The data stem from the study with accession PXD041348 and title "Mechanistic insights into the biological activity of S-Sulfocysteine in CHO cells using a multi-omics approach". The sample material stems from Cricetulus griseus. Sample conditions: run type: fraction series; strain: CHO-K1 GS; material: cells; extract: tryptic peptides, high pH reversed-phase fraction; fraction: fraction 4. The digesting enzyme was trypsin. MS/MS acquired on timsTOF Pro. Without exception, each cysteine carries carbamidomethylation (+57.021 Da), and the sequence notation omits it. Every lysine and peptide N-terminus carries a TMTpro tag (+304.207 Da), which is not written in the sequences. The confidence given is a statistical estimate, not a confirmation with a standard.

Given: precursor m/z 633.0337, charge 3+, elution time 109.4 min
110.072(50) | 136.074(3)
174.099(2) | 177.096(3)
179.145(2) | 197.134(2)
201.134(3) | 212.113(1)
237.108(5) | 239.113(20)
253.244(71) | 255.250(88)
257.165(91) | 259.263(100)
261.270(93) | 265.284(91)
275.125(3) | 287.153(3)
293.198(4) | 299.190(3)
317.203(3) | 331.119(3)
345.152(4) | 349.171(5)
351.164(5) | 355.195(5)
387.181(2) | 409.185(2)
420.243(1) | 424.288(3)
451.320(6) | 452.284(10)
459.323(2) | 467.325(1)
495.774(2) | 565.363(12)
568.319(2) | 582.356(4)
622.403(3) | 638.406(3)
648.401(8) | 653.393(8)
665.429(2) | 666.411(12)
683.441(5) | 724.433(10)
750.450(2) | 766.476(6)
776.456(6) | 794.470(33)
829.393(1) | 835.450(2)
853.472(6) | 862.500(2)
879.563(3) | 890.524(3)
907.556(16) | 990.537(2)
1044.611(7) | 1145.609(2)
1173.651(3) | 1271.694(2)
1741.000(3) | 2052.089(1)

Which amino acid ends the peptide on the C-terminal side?
K, lysine.

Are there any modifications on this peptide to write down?
No, nothing to report.

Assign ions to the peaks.
451.320 y1 +K; 582.356 y2 +M; 653.393 y3 +A; 724.433 y4 +A; 853.472 y5 +E; 990.537 y6 +H; 495.774 y6²⁺; 452.284 b1 +F; 565.363 b2 +L; 666.411 b3 +T; 794.470 b4 +Q; 907.556 b5 +I; 1044.611 b6 +H; 1173.651 b7 +E; 835.450 y5-H2O; 648.401 b3-H2O; 776.456 b4-H2O; 890.524 b5-NH3; 424.288 a1; 766.476 a4; 879.563 a5; 110.072 immonium H

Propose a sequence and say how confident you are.
FLTQIHEAAMK (99%)

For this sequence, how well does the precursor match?
Theory gives m/z 633.0336; the error is then +0.2 ppm.